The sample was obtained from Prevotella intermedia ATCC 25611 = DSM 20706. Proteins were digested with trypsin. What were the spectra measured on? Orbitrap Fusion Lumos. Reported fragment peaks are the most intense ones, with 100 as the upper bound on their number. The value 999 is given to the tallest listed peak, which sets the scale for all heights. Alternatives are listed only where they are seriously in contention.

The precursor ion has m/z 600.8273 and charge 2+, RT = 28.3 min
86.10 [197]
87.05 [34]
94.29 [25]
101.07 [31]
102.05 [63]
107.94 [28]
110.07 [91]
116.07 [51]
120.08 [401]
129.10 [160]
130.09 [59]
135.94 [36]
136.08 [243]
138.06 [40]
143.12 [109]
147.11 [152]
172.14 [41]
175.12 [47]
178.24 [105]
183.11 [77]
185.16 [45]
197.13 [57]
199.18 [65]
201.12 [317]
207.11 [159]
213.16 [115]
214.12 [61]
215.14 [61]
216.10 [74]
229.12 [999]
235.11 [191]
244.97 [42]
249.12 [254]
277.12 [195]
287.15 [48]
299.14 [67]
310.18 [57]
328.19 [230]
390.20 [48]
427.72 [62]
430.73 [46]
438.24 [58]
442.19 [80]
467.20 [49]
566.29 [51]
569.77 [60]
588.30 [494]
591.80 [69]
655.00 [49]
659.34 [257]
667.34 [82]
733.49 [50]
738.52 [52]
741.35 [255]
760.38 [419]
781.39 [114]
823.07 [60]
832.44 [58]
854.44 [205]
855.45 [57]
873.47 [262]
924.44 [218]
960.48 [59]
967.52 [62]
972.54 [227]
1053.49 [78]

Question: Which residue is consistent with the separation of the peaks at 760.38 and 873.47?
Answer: Taking the difference yields 113.09, in agreement with leucine or isoleucine (L/I), residue mass 113.08.

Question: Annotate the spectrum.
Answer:
| m/z | ion |
|---|---|
| 147.11 | y1 |
| 390.20 | y3 |
| 588.30 | y5 |
| 659.34 | y6 |
| 760.38 | y7 |
| 873.47 | y8 |
| 972.54 | y9 |
| 229.12 | b2 |
| 328.19 | b3 |
| 129.10 | y1-H2O |
| 130.09 | y1-NH3 |
| 310.18 | b3-H2O |
| 201.12 | a2 |
| 185.16 | int(VL-CO) |
| 197.13 | int(LT-H2O) |
| 213.16 | int(VL) |
| 215.14 | int(LT) |
| 216.10 | int(TN) |
| 442.19 | int(PTNE) |
| 86.10 | imm(L/I) |
| 87.05 | imm(N) |
| 102.05 | imm(E) |

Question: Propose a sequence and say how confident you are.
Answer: {"VEVLTAPTNEK": "high"}

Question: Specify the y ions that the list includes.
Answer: y1, y3, y5, y6, y7, y8 and y9.

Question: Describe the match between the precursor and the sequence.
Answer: The calculated m/z equals 600.8272; accordingly, the error equals +0.2 ppm.

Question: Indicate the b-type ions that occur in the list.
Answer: b2 and b3.